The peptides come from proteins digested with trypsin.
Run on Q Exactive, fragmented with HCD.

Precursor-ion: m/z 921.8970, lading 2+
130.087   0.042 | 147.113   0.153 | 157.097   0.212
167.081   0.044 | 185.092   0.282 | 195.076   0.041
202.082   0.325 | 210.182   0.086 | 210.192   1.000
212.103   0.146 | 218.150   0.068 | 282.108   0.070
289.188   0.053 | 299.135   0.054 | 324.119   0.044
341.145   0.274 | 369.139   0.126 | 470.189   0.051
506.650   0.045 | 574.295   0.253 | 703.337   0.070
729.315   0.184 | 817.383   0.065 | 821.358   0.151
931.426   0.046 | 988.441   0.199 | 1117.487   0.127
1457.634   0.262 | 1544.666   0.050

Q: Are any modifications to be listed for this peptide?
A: No, none.

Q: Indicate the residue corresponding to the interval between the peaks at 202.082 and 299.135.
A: Spacing 97.053 -> proline (P), residue mass 97.053.

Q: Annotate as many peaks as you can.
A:
147.11	y1+ +K
218.15	y2+ +A
289.19	y3+ +A
574.30	y6+ +GNN
703.34	y7+ +E
817.38	y8+ +N
931.43	y9+ +N
988.44	y10+ +G
1117.49	y11+ +E
1457.63	y14+ +PNE
729.32	y14++
1544.67	y15+ +S
821.36	y16++ +P
202.08	b2+ +SN
299.14	b3+ +P
130.09	y1-NH3+
282.11	b3-NH3+
369.14	b4-NH3+
157.10	int PS-CO
167.08	int PS-H2O
185.09	int PS
212.10	int NP
341.15	int PNE
470.19	int PNEE

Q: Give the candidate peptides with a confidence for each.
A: SNPSPNEEGNNEGNNAAK (almost certain)